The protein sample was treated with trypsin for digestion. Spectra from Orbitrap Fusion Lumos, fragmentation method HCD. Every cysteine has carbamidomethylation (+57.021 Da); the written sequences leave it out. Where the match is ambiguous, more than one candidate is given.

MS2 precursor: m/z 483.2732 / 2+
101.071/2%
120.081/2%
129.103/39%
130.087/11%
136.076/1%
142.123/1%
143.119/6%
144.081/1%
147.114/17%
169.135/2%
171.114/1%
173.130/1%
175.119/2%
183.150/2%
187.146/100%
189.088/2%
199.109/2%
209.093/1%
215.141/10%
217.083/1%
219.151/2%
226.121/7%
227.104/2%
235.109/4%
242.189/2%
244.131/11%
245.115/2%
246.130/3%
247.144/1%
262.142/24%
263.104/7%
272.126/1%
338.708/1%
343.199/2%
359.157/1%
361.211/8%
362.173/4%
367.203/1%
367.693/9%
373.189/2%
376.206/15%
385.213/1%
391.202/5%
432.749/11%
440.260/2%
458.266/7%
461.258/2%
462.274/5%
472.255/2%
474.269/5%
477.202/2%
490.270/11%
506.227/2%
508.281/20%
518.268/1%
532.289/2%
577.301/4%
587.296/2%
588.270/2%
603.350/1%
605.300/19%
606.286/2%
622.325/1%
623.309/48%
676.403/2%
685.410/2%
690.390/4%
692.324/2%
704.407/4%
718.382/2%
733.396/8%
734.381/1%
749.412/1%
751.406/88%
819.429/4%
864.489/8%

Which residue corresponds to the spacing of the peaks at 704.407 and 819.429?
Observed difference: 115.022. Matching residue: aspartate (D). Residue mass: 115.027.

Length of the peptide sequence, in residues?
8 amino acid residues.

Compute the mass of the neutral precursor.
In daltons, 964.532, from (m/z − 1.00728) × 2.

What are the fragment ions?
147.114: y1 +K, 262.142: y2 +D, 361.211: y3 +V, 508.281: y4 +F, 623.309: y5 +D, 751.406: y6 +K, 376.206: y6^2, 864.489: y7 +L, 432.749: y7^2, 215.141: b2 +TL, 458.266: b4 +KD, 704.407: b6 +FV, 819.429: b7 +D, 129.103: y1-H2O, 130.087: y1-NH3, 244.131: y2-H2O, 245.115: y2-NH3, 343.199: y3-H2O, 490.270: y4-H2O, 246.130: y4-NH3^2, 605.300: y5-H2O, 606.286: y5-NH3, 733.396: y6-H2O, 734.381: y6-NH3, 367.203: y6-H2O^2, 367.693: y6-NH3^2, 187.146: a2, 474.269: precursor-H2O^2, 219.151: int FV-CO, 235.109: int DF-CO, 242.189: int LK, 247.144: int FV, 263.104: int DF, 362.173: int DFV, 391.202: int KDF, 477.202: int DFVD, 120.081: imm(F)

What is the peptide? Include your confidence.
TLKDFVDK
Certainty: 99%

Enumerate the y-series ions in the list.
y1, y2, y3, y4, y5, y6 and y7.